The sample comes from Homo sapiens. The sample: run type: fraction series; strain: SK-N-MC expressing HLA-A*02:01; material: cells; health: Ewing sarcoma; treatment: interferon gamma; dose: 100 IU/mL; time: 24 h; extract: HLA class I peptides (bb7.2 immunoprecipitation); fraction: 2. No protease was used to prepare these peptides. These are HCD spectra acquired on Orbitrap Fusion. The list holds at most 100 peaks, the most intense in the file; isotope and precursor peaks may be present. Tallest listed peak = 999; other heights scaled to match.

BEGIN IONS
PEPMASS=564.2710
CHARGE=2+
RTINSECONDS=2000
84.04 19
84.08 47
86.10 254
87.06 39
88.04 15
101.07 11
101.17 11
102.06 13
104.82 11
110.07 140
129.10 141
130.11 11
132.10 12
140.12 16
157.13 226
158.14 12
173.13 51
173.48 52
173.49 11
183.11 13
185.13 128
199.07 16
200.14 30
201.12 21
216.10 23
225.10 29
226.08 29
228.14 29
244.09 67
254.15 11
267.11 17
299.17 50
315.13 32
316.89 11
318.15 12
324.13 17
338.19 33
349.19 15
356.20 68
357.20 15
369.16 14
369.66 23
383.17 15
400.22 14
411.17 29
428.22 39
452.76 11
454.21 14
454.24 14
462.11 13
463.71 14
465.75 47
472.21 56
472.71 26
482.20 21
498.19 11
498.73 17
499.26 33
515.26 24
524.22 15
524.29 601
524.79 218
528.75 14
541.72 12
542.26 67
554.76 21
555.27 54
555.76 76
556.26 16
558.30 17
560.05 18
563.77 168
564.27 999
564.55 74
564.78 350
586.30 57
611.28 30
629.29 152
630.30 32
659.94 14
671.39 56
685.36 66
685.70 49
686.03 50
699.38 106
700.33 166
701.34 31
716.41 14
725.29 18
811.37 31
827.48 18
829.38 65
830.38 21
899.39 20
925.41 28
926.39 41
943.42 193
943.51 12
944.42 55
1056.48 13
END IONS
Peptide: ALNEASGEHSL [0.99]
Theoretical neutral mass: 1126.5255 Da | Mass error: +1.8 ppm | Cleavages seen: 8 of 10 | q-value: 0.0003 | Source protein: Dual specificity calcium/calmodulin-dependent 3',5'-cyclic nucleotide phosphodiesterase 1A (PDE1A, P54750) | Precursor neutral mass: 1126.527 Da | Order not shown by the fragments: G7-E8, H9-S10
Fragment annotation: 84.04 imm(E-H2O), 86.10 imm(L/I), 87.06 imm(N), 102.06 imm(E), 110.07 imm(H), 132.10 y1+, 157.13 a2+, 158.14 a2+ iso1, 185.13 b2+, 200.14 int LN-CO, 201.12 y2-H2O+, 216.10 int ASG, 225.10 int HS, 226.08 int NE-H2O, 228.14 int LN, 244.09 int NE, 267.11 int EH, 299.17 b3+, 315.13 int NEA, 324.13 int GEH, 338.19 y3-H2O+, 356.20 y3+, 357.20 y3+ iso1, 400.22 a4+, 411.17 int SGEH, 428.22 b4+, 472.21 y9++, 472.71 y9++ iso1, 498.73 b10++, 499.26 b5+, 528.75 y10++, 542.26 y5+, 555.27 parent-H2O++, 555.76 parent-NH3++, 556.26 parent-NH3++ iso1, 564.27 parent++, 564.78 parent++ iso1, 611.28 y6-H2O+, 629.29 y6+, 630.30 y6+ iso1, 700.33 y7+, 701.34 y7+ iso1, 811.37 y8-H2O+, 829.38 y8+, 830.38 y8+ iso1, 925.41 y9-H2O+, 926.39 y9-NH3+, 943.42 y9+, 944.42 y9+ iso1